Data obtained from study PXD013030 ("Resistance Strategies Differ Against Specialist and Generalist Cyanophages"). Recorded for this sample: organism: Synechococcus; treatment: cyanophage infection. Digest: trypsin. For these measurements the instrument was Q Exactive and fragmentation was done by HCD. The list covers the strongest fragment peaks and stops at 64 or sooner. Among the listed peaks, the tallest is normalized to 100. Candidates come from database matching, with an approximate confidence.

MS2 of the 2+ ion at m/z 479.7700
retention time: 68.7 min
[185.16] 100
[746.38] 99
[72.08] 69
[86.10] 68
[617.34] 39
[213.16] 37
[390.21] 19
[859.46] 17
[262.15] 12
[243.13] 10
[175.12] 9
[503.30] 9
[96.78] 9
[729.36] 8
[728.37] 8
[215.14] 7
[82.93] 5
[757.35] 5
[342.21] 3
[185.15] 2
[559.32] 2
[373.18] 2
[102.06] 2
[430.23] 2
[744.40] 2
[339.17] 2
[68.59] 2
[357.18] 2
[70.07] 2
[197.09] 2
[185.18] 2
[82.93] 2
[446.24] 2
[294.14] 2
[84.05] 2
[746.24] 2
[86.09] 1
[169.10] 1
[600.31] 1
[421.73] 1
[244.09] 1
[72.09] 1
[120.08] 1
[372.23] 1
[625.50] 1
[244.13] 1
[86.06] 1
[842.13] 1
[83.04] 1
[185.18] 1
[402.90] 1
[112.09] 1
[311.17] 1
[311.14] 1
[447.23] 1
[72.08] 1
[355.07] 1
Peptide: VLENIQSR, probability 50% or VLENLQSR, probability 50%
I/L variants: identical fragment masses.
Peak assignments for the leading candidate: 72.08 imm(V), 84.05 imm(E-H2O), 86.10 imm(L/I), 102.06 imm(E), 112.09 imm(R-NH3), 175.12 y1, 185.16 a2, 213.16 b2, 215.14 int LE-CO, 243.13 int LE, 244.09 int EN, 244.13 int LE M+1, 262.15 y2, 339.17 int LEN-H2O, 342.21 b3, 357.18 int LEN, 373.18 y3-NH3, 390.21 y3, 421.73 y7-NH3++, 430.23 y7++, 503.30 y4, 600.31 y5-NH3, 617.34 y5, 728.37 y6-H2O, 729.36 y6-NH3, 746.38 y6, 859.46 y7